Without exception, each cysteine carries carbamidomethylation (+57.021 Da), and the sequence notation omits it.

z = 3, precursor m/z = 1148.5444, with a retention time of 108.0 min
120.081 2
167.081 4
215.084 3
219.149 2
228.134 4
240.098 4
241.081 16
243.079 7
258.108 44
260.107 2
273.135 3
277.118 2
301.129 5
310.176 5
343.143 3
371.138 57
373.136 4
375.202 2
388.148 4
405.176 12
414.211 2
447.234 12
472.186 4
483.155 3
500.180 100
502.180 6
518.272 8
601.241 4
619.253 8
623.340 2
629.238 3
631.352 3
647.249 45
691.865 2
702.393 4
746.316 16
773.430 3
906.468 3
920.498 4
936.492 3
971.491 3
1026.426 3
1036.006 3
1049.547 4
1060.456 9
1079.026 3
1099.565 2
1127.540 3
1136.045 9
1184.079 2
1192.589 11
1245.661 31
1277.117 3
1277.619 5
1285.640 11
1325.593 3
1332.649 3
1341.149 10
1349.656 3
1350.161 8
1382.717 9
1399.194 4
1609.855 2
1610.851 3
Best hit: [Gln->pyro-Glu]-QMQEFVQWLNSEEAMNLHPVEFAALAHYK, confident, 99%
Chemical formula: C157H227N39O45S2; Monoisotopic mass: 3442.6115 Da; Precursor mass error: -0.0 ppm; Intensity explained: 87%; Cleavages seen: 20 of 28; Protein's organism: Homo sapiens; Residues the ladder does not order: Q1-M2, Q7-W8, S11-E13, A14-M15, N16-L17, P19-V20, Y28-K29
Fragment assignments:
* 120.081 = F immonium
* 215.084 = a2
* 228.134 = int(VQ)
* 240.098 = int(QE-H2O)
* 243.079 = b2
* 258.108 = int(QE)
* 260.107 = int(MQ)
* 273.135 = int(HY-CO)
* 277.118 = int(EF)
* 301.129 = int(HY)
* 310.176 = y2
* 343.143 = a3
* 371.138 = b3
* 375.202 = int(FVQ)
* 405.176 = int(QEF)
* 414.211 = int(VQW)
* 447.234 = y3
* 472.186 = a4
* 483.155 = b4-NH3
* 500.180 = b4
* 518.272 = y4
* 619.253 = a5
* 623.340 = y11^2
* 629.238 = b5-H2O
* 631.352 = y5
* 647.249 = b5
* 691.865 = y12^2
* 702.393 = y6
* 746.316 = b6
* 773.430 = y7
* 906.468 = y16^2
* 920.498 = y8
* 1049.547 = y9
* 1060.456 = b8
* 1079.026 = y19^2
* 1127.540 = y20-NH3^2
* 1136.045 = y20^2
* 1184.079 = y21-NH3^2
* 1192.589 = y21^2
* 1245.661 = y11
* 1277.117 = y22-NH3^2
* 1277.619 = y22-NH3^2 13C
* 1341.149 = y23-NH3^2
* 1349.656 = y23^2
* 1350.161 = y23^2 13C
* 1382.717 = y12
* 1399.194 = y24^2
* 1609.855 = y14
* 1610.851 = y14 13C

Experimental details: Sample species: Homo sapiens. enzyme=trypsin. Dissociation method: HCD.